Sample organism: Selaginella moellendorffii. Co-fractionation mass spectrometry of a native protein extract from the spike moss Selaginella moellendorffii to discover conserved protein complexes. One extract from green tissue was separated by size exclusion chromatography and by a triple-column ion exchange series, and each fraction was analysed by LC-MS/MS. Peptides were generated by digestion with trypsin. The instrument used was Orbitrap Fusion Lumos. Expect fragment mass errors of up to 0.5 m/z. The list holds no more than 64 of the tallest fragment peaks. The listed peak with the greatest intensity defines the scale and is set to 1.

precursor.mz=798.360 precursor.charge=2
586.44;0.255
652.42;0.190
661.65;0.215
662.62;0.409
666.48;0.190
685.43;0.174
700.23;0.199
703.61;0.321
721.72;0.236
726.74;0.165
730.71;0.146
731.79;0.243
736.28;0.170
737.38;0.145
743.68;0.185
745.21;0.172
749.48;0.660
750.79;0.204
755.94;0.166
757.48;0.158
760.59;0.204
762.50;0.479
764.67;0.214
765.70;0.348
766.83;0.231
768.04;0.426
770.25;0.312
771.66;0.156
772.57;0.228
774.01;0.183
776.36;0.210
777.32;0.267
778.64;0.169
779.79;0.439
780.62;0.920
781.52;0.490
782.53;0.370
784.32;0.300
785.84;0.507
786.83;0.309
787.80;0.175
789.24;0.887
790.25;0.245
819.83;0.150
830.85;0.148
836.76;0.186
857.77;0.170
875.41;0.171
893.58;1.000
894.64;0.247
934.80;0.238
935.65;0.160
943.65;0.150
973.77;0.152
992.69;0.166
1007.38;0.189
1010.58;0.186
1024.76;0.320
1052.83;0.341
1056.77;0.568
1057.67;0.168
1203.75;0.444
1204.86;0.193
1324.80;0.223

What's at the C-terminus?
Arginine, symbol R.

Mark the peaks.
{"586.44": "y6", "749.48": "y7", "893.58": "y9", "1056.77": "y10", "1203.75": "y11", "666.48": "y12^2+", "703.61": "b5", "760.59": "b6", "1010.58": "b8", "1324.80": "b12", "685.43": "b5-H2O", "789.24": "p-H2O^2+", "894.64": "y9 iso1", "1057.67": "y10 iso1", "1204.86": "y11 iso1"}

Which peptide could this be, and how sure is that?
YTQFYGSYGDAAPR 99%

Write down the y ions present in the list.
y6, y7, y9, y10, y11 and y12.

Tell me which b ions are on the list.
b5, b6, b8 and b12.

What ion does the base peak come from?
Peak m/z 893.58 -> y9: the last 9 residues (GSYGDAAPR), charge 1+.